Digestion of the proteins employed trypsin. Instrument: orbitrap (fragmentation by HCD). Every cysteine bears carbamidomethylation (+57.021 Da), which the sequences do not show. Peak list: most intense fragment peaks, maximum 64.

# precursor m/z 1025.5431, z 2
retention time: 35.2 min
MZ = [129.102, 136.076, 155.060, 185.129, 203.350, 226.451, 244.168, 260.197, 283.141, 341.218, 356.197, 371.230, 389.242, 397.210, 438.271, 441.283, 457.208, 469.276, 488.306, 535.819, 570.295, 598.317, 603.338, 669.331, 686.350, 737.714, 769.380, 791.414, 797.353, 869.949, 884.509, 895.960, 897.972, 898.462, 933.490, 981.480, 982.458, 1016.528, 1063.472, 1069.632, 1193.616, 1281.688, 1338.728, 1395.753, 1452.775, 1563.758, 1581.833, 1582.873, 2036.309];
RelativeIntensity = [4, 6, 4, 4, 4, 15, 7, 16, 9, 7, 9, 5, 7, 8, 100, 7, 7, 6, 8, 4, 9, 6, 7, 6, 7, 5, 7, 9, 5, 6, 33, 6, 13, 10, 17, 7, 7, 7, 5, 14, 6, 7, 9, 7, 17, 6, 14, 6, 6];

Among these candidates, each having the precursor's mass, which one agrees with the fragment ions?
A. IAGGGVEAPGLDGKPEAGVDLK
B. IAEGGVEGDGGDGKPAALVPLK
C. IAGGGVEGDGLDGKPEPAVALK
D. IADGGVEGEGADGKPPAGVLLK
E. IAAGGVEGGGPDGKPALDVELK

Option E. Matched b and y fragment ions: 6 for A, 4 for B, 5 for C, 4 for D and 20 for E.

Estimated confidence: 99%
Peak annotations: y1-H2O = 129.102 | b2 = 185.129 | y2 = 260.197 | y3-H2O = 371.230 | y3 = 389.242 | internal PALD = 397.210 | a6 = 441.283 | b6 = 469.276 | y4 = 488.306 | b7 = 598.317 | y5 = 603.338 | b10 = 769.380 | y16^2 = 791.414 | y8 = 884.509 | b20^2 = 895.960 | y19^2 = 897.972 | y20^2 = 933.490 | b12 = 981.480 | precursor-H2O^2 = 1016.528 | y10 = 1069.632 | y12 = 1281.688 | y13 = 1338.728 | y14 = 1395.753 | y15 = 1452.775 | y16 = 1581.833